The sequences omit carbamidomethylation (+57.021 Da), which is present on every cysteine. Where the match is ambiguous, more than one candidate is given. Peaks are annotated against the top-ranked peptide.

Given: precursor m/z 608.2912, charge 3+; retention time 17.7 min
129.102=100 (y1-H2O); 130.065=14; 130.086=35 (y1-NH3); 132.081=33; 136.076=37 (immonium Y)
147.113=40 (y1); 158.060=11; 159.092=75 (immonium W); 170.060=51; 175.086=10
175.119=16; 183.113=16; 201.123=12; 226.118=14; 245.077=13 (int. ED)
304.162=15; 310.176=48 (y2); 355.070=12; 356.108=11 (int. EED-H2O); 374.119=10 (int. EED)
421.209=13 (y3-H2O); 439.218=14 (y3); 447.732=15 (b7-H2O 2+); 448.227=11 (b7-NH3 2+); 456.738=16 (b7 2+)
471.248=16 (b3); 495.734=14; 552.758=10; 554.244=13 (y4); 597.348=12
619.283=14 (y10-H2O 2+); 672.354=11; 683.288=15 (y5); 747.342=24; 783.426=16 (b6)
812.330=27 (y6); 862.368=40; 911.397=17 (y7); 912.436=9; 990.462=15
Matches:
  WQRPSKEVEEDEYK: almost certain, 99%
Modifications: none
Monoisotopic mass: 1821.8533 Da
Intensity explained: 62%
Taxon: Homo sapiens

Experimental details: Sample: Homo sapiens. Pilot study comparing proteomics quantification strategies (label-free, tandem mass tag labelling and data-independent acquisition) on lung squamous cell carcinomas and adjacent lung tissues. This dataset is the label-free arm: four tumour and four adjacent non-tumour tissue samples, each split into 12 basic reversed-phase fractions and injected in duplicate. The peptide ions were fragmented by HCD.